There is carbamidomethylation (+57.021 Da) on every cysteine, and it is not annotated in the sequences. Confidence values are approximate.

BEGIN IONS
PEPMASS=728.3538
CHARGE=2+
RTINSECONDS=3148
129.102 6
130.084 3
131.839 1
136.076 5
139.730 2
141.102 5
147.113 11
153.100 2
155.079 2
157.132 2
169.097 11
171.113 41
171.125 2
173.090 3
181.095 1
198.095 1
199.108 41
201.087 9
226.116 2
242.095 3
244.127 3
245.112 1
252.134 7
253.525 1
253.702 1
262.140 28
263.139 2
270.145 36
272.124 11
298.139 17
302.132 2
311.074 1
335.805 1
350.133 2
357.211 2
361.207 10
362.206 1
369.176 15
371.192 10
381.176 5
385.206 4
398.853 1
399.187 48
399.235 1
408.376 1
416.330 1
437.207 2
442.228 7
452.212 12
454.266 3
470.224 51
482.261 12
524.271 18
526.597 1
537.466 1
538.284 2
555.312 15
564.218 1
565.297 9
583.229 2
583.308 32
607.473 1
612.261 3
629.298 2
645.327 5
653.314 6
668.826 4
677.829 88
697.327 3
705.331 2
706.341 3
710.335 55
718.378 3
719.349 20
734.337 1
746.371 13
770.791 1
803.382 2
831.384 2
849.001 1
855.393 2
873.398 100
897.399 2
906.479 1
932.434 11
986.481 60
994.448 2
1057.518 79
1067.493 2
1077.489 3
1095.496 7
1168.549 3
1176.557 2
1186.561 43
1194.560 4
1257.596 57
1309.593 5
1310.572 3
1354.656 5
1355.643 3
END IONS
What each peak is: y1 +K (147.113); y2 +D (262.140); y3 +V (361.207); y4 +Y (524.271); y5 +E (653.314); y6 +G (710.335); y7 +Y (873.398); y7++ (437.207); y8 +I (986.481); y9 +A (1057.518); y10 +E (1186.561); y11 +A (1257.596); y11++ (629.298); y12 +P (1354.656); y12++ (677.829); b2 +TP (199.108); b3 +A (270.145); b4 +E (399.187); b5 +A (470.224); b6 +I (583.308); b7 +Y (746.371); b9 +GE (932.434); b10 +Y (1095.496); b11 +V (1194.560); b12 +D (1309.593); y1-H2O (129.102); y1-NH3 (130.084); y2-H2O (244.127); y2-NH3 (245.112); y7-H2O (855.393); y10-H2O (1168.549); y12-H2O++ (668.826); b2-H2O (181.095); b3-H2O (252.134); b4-H2O (381.176); b5-H2O (452.212); b6-H2O (565.297); b10-H2O (1077.489); b11-H2O (1176.557); a2 (171.113); a4 (371.192); a5 (442.228); a6 (555.312); a7 (718.378); p-H2O++ (719.349); internal PA-CO (141.102); internal PA (169.097); internal AE-CO (173.090); internal AE (201.087); internal YV (263.139); internal AEA (272.124); internal PAE (298.139); internal YGE (350.133); internal PAEA (369.176); internal AEAI (385.206); internal PAEAI (482.261); internal PAEAIY (645.327); Imm-Y (136.076)
Peptide call: TPAEAIYGEYVDK
Probability correct: 99%
Modifications: none
Molecular formula: C66H98N14O23
Calculated mass: 1454.6929 Da
Precursor mass error: +0.1 ppm
Backbone bonds with an ion: 12 of 12
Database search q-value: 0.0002
Observed mass: 1454.693 Da
Order not shown by the fragments: none

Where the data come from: The sample was sourced from Schizosaccharomyces pombe. Tandem affinity purification of Cwf28-TAP complexes; DTT reduction, iodoacetamide alkylation, overnight trypsin digestion, C18 microtip cleanup; nanoLC C18 60-min gradient on Orbitrap Elite, DDA Top15 HCD; technical duplicates; MaxQuant iBAQ. Conditions of this sample: strain: h- cwf28-TAP::KanMX4; genotype: Cwf28 C-terminally TAP-tagged; material: tandem affinity purification eluate from cells; treatment: bait: Cwf28-TAP; medium: YE + 5S, 32 °C; extract: tandem affinity purification, tryptic digest. The digestion used trypsin. Instrument used: LTQ Orbitrap Elite. Fragmentation used: HCD.